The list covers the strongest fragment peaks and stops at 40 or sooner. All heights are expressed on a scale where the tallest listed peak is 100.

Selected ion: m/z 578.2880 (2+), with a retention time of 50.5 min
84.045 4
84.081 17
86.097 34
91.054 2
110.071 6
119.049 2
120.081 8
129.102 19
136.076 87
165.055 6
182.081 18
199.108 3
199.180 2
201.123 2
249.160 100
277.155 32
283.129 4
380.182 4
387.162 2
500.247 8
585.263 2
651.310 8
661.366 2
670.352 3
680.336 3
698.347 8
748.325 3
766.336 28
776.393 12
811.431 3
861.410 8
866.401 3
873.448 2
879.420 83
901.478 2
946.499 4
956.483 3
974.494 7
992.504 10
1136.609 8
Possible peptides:
1. YLIDRDPTY (99%)
Modified residues: none | Elemental formula: C53H78N12O17 | Calculated monoisotopic mass: 1154.5608 Da | Precursor error: +0.6 ppm | Matched intensity: 82% | Backbone bonds with an ion: 8 of 8 | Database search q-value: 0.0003 | Residues the ladder does not order: none
Ions assigned: 86.097 (imm L/I), 136.076 (imm Y), 182.081 (y1), 199.108 (PT internal), 249.160 (a2), 277.155 (b2), 283.129 (y2), 380.182 (y3), 387.162 (DRD internal), 500.247 (IDRD internal), 651.310 (y5), 661.366 (b5), 748.325 (y6-H2O), 766.336 (y6), 776.393 (b6), 861.410 (y7-H2O), 873.448 (b7), 879.420 (y7), 946.499 (a8), 956.483 (b8-H2O), 974.494 (b8), 992.504 (y8)

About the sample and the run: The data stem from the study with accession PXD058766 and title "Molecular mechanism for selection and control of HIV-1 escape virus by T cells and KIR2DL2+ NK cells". Species listed for the study: Homo sapiens and Human immunodeficiency virus 1. Experimental condition: strain: CD4.221-C*12:02; material: B lymphoblastoid cells; treatment: HIV-1 NL4-3 PolV472A infection; genotype: virus Pol V472A mutant; time: 3 days post infection; extract: HLA class I peptides (W6/32 immunoprecipitation); fraction: even fraction pool. Measurement was carried out with no protease digestion. The measurements were made on Q Exactive HF.